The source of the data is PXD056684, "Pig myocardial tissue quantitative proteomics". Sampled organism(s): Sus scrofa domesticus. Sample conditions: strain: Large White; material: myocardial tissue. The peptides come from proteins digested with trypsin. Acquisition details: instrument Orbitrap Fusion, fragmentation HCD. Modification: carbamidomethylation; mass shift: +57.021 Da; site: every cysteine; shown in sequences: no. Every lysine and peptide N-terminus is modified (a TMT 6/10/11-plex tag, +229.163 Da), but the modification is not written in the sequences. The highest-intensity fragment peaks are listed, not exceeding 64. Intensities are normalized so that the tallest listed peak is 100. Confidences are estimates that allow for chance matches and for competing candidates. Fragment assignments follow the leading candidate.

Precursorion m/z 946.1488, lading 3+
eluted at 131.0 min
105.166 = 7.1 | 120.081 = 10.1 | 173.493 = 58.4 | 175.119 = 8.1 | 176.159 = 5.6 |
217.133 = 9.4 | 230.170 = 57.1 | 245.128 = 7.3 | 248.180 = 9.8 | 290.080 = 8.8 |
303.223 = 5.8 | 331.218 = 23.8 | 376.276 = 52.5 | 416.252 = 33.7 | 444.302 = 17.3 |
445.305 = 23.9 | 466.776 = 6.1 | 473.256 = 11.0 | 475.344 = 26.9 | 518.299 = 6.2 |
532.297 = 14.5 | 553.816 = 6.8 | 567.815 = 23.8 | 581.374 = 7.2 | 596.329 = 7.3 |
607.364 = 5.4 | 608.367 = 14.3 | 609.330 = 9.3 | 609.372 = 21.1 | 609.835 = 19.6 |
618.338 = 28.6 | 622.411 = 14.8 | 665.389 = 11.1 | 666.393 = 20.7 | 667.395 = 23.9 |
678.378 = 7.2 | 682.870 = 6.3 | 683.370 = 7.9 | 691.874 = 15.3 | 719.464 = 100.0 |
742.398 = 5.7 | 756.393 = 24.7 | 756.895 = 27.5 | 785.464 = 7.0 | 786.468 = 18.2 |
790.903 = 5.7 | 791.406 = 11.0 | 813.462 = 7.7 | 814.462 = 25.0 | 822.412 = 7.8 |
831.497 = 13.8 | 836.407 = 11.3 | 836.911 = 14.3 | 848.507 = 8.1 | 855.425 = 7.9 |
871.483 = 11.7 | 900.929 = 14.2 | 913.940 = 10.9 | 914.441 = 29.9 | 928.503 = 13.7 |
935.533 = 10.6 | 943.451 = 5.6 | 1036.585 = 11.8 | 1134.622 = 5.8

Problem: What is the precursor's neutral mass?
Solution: 2835.425 Da; that is (m/z − 1.00728) times 3.

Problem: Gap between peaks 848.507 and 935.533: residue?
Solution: The step is 87.026; serine (S) has residue mass 87.032 and matches it.

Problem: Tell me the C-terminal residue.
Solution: K, lysine.

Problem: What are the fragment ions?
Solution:
m/z 376.28: y1
m/z 475.34: y2
m/z 622.41: y3
m/z 719.46: y4
m/z 848.51: y5
m/z 935.53: y6
m/z 1036.59: y7
m/z 831.50: b3
m/z 416.25: b3++
m/z 466.78: b4++
m/z 532.30: b5++
m/z 1134.62: b6
m/z 567.82: b6++
m/z 618.34: b7++
m/z 691.87: b8++
m/z 756.39: b9++
m/z 836.41: b10++
m/z 900.93: b11++
m/z 609.33: b7-H2O++
m/z 682.87: b8-H2O++
m/z 331.22: a1
m/z 217.13: int(PF-CO)
m/z 245.13: int(PF)
m/z 290.08: int(EC)
m/z 120.08: immonium F
m/z 230.17: intact tag
m/z 683.37: b8-H2O++ M+1
m/z 756.90: b9++ M+1
m/z 836.91: b10++ M+1

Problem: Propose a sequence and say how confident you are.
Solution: EKDTMATFECETSEPFVK
ID confidence: high

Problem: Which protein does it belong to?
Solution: Titin (A0A8D0P1X1), residues 2137 to 2154; the same sequence is also encoded elsewhere (other genes: 31).

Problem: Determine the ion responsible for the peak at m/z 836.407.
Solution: m/z 836.407: b10++, the first 10 residues (EKDTMATFEC), charge 2+.